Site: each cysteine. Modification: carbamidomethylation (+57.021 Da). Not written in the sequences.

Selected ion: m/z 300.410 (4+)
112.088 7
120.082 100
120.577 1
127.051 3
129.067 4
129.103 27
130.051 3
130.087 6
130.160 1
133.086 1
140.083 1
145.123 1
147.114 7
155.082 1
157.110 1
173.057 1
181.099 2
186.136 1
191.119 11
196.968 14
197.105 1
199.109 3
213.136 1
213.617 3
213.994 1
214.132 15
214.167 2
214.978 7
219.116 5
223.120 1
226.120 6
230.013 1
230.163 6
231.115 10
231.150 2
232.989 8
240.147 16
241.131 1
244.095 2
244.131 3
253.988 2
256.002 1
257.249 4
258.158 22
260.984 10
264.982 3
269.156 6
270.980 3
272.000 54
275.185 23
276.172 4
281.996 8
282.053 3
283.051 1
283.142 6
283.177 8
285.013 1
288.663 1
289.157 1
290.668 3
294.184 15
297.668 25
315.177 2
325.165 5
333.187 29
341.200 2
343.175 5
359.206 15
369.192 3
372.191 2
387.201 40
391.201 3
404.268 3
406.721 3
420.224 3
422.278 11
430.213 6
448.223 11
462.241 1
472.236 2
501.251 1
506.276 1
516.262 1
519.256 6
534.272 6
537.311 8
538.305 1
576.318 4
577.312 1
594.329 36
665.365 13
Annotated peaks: {"112.088": "imm(R-NH3)", "120.082": "imm(F)", "120.577": "b2-H2O 2+", "129.067": "int. AG", "129.103": "y1-H2O", "130.087": "y1-NH3", "147.114": "y1", "173.057": "int. GD", "191.119": "int. FA-CO", "219.116": "int. FA", "230.163": "a2", "240.147": "b2-H2O", "241.131": "b2-NH3", "244.095": "int. AGD", "244.131": "int. DK", "258.158": "b2", "269.156": "y4 2+", "276.172": "y2-H2O", "288.663": "y5-H2O 2+", "289.157": "y5-NH3 2+", "294.184": "y2", "297.668": "y5 2+", "333.187": "y6 2+", "359.206": "a3", "369.192": "b3-H2O", "372.191": "int. AGDK", "387.201": "b3", "391.201": "int. DKF", "404.268": "y3-H2O", "406.721": "y7 2+", "422.278": "y3", "448.223": "int. GDKF", "462.241": "y8-H2O 2+", "506.276": "a4", "516.262": "b4-H2O", "534.272": "b4", "537.311": "y4", "576.318": "y5-H2O", "594.329": "y5", "665.365": "y6"}
First choice: RTEFAGDKFK
P(correct): 0.90
Not ruled out: n/a
PTMs: none
Chemical formula: C54H83N15O16
Monoisotopic mass: 1197.6142 Da
Cleavages seen: 8 of 9
Precursor neutral mass: 1197.611 Da

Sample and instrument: This sample is of Homo sapiens origin. Digestion: trypsin. Fragmentation mode: HCD.